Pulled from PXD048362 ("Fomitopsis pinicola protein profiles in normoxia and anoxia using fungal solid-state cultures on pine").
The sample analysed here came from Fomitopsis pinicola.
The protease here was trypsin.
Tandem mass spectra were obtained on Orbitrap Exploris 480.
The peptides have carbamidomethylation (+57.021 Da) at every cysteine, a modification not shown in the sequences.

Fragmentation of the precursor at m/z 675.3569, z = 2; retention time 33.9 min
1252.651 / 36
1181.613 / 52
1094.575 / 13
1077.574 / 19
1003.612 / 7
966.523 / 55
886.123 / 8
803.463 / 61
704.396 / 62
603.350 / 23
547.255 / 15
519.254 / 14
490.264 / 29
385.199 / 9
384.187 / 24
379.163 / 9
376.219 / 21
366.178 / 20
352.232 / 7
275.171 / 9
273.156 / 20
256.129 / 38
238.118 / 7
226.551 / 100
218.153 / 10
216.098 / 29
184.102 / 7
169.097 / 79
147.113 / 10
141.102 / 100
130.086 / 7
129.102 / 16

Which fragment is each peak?
* 129.10 = y1-H2O
* 130.09 = y1-NH3
* 141.10 = a2
* 147.11 = y1
* 169.10 = b2
* 216.10 = int. SQ
* 218.15 = y2
* 238.12 = b3-H2O
* 256.13 = b3
* 275.17 = y3
* 366.18 = b4-H2O
* 376.22 = y4
* 379.16 = int. SQY
* 384.19 = b4
* 490.26 = y5
* 519.25 = a5
* 547.26 = b5
* 603.35 = y6
* 704.40 = y7
* 803.46 = y8
* 966.52 = y9
* 1077.57 = y10-NH3
* 1094.58 = y10
* 1181.61 = y11
* 1252.65 = y12

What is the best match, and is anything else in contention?
PASQYVTLNTGAK (near certain)

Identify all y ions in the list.
y1, y2, y3, y4, y5, y6, y7, y8, y9, y10, y11 and y12.

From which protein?
Aldo/keto reductase (DAEQUDRAFT_726058, A0A165QXM4, Daedalea quercina), residues 2 to 14; it is shared, with other genes numbering 1.

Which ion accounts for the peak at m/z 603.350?
The identity of the m/z 603.350 peak is y6: the last 6 residues (LNTGAK), charge 1+.

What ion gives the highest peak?
m/z: 141.102 | Ion: a2 | Description: the first 2 residues (PA), charge 1+, minus CO